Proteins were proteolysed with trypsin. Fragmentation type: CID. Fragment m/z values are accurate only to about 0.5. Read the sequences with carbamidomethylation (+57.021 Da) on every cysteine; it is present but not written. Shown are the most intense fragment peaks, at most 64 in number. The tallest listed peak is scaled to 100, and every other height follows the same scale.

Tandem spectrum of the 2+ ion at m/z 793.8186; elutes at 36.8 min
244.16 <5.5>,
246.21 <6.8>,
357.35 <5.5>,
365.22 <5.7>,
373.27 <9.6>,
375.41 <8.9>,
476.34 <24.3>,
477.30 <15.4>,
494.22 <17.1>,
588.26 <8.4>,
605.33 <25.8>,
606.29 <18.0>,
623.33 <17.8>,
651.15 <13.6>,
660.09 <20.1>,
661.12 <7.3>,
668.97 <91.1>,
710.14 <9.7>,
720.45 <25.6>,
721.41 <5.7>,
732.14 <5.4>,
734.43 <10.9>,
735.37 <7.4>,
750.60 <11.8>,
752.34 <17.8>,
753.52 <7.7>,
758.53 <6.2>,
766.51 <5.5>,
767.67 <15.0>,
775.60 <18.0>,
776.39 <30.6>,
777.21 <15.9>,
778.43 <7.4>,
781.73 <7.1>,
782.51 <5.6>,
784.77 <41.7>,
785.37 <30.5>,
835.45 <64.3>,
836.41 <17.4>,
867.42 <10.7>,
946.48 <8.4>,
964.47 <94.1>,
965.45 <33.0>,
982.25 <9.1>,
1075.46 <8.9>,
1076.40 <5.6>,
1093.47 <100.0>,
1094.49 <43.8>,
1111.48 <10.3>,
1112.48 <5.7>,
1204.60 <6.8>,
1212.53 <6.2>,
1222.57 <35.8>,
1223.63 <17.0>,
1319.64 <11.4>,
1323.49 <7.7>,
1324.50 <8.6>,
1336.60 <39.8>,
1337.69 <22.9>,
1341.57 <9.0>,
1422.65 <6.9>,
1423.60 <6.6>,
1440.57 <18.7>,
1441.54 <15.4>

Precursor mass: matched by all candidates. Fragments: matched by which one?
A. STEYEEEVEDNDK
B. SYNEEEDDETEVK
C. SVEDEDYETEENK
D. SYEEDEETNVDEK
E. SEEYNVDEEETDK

SYNEEEDDETEVK, labeled B.

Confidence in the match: almost certain
Annotated peaks: {"246.21": "y2", "375.41": "y3", "476.34": "y4", "605.33": "y5", "720.45": "y6", "835.45": "y7", "964.47": "y8", "1093.47": "y9", "1222.57": "y10", "1336.60": "y11", "668.97": "y11^2+", "750.60": "y12^2+", "365.22": "b3", "494.22": "b4", "623.33": "b5", "752.34": "b6", "867.42": "b7", "982.25": "b8", "1111.48": "b9", "1212.53": "b10", "1341.57": "b11", "1440.57": "b12", "357.35": "y3-H2O", "588.26": "y5-NH3", "946.48": "y8-H2O", "1075.46": "y9-H2O", "1204.60": "y10-H2O", "1319.64": "y11-NH3", "1323.49": "b11-H2O", "1324.50": "b11-NH3", "1422.65": "b12-H2O", "784.77": "precursor-H2O^2+", "721.41": "y6 isotope", "753.52": "b6 isotope", "836.41": "y7 isotope", "965.45": "y8 isotope", "1094.49": "y9 isotope", "1112.48": "b9 isotope", "1223.63": "y10 isotope", "1337.69": "y11 isotope", "1441.54": "b12 isotope"}